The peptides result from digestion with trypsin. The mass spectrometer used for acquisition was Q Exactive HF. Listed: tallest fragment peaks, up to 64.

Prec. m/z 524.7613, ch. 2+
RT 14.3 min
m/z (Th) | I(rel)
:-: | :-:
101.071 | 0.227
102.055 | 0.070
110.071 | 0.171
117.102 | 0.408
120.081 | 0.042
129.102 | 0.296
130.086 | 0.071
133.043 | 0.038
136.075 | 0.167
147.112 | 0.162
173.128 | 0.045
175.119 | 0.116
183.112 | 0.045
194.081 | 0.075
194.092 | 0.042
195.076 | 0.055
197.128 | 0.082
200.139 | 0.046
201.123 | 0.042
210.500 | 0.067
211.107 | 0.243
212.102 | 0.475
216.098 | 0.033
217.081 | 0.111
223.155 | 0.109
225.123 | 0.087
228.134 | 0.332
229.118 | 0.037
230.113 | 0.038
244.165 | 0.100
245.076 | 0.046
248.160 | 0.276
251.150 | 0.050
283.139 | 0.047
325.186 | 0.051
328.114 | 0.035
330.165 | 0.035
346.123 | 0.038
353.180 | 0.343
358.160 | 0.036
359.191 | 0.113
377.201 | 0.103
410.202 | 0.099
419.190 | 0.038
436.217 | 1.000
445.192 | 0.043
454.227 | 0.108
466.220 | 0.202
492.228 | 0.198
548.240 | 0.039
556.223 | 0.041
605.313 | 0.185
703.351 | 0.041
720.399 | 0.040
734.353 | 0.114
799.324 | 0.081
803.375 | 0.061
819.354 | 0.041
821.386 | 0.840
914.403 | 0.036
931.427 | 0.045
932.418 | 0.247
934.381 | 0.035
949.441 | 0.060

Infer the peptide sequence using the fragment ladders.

The precursor is at m/z 524.7613, its charge is 2+, and its neutral mass is 1047.508 Da.

From a start of water plus a proton (19.018), the y ions read from the C-terminal end:
y1 147.112: +128.094 = K
y2 248.160: +101.048 = T
y3 377.201: +129.041 = E
y4 492.228: +115.027 = D
y5 605.313: +113.085 = L/I
y6 734.353: +129.040 = E
y7 821.386: +87.033 = S
y8 949.441: +128.055 = Q
From the last y ion to the whole peptide (MH+): 99.07 = V

Assigned peptide VQSELDETK, theoretical mass 1047.508 Da. Telling L from I takes more than these masses.

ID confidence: 0.99
Explained peaks: y1 at 147.112 | y2 at 248.160 | y3 at 377.201 | y4 at 492.228 | y5 at 605.313 | y6 at 734.353 | y7 at 821.386 | y8 at 949.441 | b2 at 228.134 | y1-H2O at 129.102 | y1-NH3 at 130.086 | y3-H2O at 359.191 | y7-H2O at 803.375 | y8-H2O at 931.427 | y8-NH3 at 932.418 | y8-H2O 2+ at 466.220 | b2-NH3 at 211.107 | a2 at 200.139 | DET-H2O internal at 328.114 | SEL internal at 330.165 | DET internal at 346.123 | ELD internal at 358.160 | SELD internal at 445.192 | Q immonium at 101.071 | E immonium at 102.055